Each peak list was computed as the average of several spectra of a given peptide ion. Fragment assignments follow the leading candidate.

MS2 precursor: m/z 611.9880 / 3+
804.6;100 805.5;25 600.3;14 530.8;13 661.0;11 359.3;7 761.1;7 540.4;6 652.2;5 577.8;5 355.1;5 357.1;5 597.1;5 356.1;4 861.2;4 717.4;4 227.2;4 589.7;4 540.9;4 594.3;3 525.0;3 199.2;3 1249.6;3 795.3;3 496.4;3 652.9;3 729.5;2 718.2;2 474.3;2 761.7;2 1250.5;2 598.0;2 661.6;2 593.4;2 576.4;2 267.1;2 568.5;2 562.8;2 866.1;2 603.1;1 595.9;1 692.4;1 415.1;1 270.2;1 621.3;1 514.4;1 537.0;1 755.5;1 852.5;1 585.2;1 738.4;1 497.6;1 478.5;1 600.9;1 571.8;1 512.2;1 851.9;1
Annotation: {"199.2": "a2", "227.2": "b2", "359.3": "y3", "474.3": "y4", "496.4": "b5-H2O", "530.8": "y14-H2O^3+", "540.4": "y9^2+", "597.1": "y10^2+", "661.0": "y11^2+", "717.4": "y12^2+", "729.5": "b13-H2O^2+", "761.1": "y13^2+", "804.6": "y14^2+", "861.2": "y15^2+"}
Proposed peptide: LLSSIQISYHAFDSPR
ID confidence: 99%
Other possibilities: none
Modifications: none | Matched intensity: 57% | Bond coverage: 9 of 15 | Protein: Protein big1 (big1, Q9Y7R6) | Protein positions: 292-307

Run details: The sample comes from Schizosaccharomyces pombe. Fragmentation: CID. Fragment tolerance: 0.5 m/z.